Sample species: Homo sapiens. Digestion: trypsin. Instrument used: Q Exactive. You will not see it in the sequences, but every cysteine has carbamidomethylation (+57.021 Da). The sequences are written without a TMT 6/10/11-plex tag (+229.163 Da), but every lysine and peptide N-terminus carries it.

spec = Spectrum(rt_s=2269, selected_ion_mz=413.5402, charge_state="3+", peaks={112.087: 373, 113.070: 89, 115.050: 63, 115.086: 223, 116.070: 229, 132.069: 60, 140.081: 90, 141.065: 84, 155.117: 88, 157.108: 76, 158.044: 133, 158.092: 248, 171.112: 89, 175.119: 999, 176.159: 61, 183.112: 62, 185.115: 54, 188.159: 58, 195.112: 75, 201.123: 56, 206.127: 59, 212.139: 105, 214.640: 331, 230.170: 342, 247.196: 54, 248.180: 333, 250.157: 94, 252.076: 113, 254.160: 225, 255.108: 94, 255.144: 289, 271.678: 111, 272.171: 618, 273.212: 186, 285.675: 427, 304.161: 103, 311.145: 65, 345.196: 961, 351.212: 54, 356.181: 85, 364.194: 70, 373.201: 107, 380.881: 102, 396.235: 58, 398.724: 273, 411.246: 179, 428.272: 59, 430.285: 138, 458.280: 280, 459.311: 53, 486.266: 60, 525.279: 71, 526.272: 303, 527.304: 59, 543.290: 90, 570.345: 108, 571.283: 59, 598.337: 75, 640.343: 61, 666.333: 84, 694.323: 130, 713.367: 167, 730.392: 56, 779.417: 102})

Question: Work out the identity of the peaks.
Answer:
175.119 → y(1) +R
272.171 → y(2) +P
428.272 → y(3) +R
214.640 → y(3)++
345.196 → b(1) +D
458.280 → b(2) +L
157.108 → y(1)-H2O
158.092 → y(1)-NH3
254.160 → y(2)-H2O
255.144 → y(2)-NH3
411.246 → y(3)-NH3
206.127 → y(3)-NH3++
526.272 → y(4)-NH3
398.724 → y(7)-H3PO4++
527.304 → b(3)-H3PO4
598.337 → b(4)-H3PO4
713.367 → b(5)-H3PO4
430.285 → a(2)
380.881 → parent-H3PO4+++
112.087 → imm. R-NH3
230.170 → tag ion

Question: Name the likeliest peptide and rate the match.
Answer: DLS(ph)ADRPR
Est. probability: 99%

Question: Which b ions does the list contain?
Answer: b1 and b2.

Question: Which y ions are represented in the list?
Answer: y1, y2 and y3.

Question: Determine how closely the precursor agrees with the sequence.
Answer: The expected m/z is 413.5412, making the error -2.5 ppm.

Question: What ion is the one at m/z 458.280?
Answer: Peak m/z 458.280 -> b(2): the first 2 residues (DL), charge 1+.